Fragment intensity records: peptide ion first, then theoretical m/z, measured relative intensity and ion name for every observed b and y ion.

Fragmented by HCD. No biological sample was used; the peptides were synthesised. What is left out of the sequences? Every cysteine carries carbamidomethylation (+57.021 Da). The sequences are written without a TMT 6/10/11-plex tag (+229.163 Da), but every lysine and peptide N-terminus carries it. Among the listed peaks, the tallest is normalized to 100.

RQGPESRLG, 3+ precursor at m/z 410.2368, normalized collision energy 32
	193.64	11% "b1^2"
	257.67	12% "b2^2"
	286.18	13% "b3^2"
	329.68	19% "y6^2"
	345.22	33% "y3"
	386.27	15% "b1"
	399.23	28% "b5^2"
	432.26	100% "y4"
	442.74	40% "b6^2"
	561.30	50% "y5"
	658.35	35% "y6"
	715.37	33% "y7"
	843.43	10% "y8"

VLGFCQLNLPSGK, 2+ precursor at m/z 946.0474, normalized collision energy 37
	329.24	44% "b1"
	376.28	10% "y1"
	433.30	14% "y2"
	442.32	25% "b2"
	499.34	21% "b3"
	520.33	6% "y3"
	617.38	100% "y4"
	646.41	16% "b4"
	730.47	18% "y5"
	806.44	12% "b5"
	844.51	17% "y6"
	934.50	21% "b6"
	957.59	9% "y7"
	1047.59	13% "b7"
	1085.65	4% "y8"
	1161.63	27% "b8"
	1245.68	3% "y9"
	1274.71	12% "b9"
	1392.75	1% "y10"
	1449.77	4% "y11"
	1562.86	4% "y12"

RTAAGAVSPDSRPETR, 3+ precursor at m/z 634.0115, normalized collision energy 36
	175.12	14% "y1"
	276.17	33% "y2"
	373.20	100% "y6^2"
	379.23	5% "b6^2"
	386.27	2% "b1"
	428.76	5% "b7^2"
	472.28	7% "b8^2"
	479.24	5% "y8^2"
	502.26	12% "y4"
	578.32	5% "b10^2"
	699.89	5% "b12^2"
	757.45	2% "b6"
	757.88	7% "y15^2"
	812.93	26% "b14^2"
	856.52	2% "b7"
	863.46	5% "b15^2"
	943.55	2% "b8"
	1155.63	36% "b10"

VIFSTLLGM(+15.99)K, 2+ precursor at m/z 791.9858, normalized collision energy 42
	329.24	100% "b1"
	376.28	29% "y1"
	442.32	56% "b2"
	523.31	1% "y2"
	580.33	5% "y3"
	589.39	30% "b3"
	676.42	22% "b4"
	693.42	4% "y4"
	777.47	33% "b5"
	806.50	1% "y5"
	890.55	28% "b6"
	994.58	1% "y7"
	1003.64	15% "b7"
	1060.66	11% "b8"